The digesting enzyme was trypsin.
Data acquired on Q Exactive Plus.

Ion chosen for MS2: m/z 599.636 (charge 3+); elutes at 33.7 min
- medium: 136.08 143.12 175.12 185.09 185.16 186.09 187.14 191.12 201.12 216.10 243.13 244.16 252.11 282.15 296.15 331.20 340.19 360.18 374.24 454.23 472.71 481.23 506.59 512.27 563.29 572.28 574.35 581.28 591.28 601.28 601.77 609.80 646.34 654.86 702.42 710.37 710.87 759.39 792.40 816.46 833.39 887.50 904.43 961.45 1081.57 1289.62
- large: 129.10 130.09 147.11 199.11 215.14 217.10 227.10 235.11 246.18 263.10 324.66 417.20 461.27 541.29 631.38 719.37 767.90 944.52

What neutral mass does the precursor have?
A neutral mass of 1795.886 Da follows from (m/z − 1.00728) × 3.

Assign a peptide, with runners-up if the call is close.
1. FDPEINHGANAGLSGAVK | 99%

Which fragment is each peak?
129.10 y1-18 | 130.09 y1-17 | 147.11 y1 | 186.09 AN internal | 199.11 PE-28 internal | 201.12 LS internal | 215.14 EI-28 internal | 216.10 SGA internal | 227.10 PE internal | 235.11 a2 | 243.13 EI internal | 246.18 y2 | 252.11 NH internal | 263.10 b2 | 340.19 PEI internal | 374.24 y4 | 454.23 PEIN internal | 461.27 y5 | 512.27 y16^3 | 541.29 y12^2 | 574.35 y6 | 591.28 PEINH internal | 631.38 y7 | 646.34 y14-17^2 | 654.86 y14^2 | 710.37 y15-18^2 | 710.87 y15-17^2 | 759.39 y16-17^2 | 767.90 y16^2 | 816.46 y9 | 887.50 y10 | 944.52 y11 | 1081.57 y12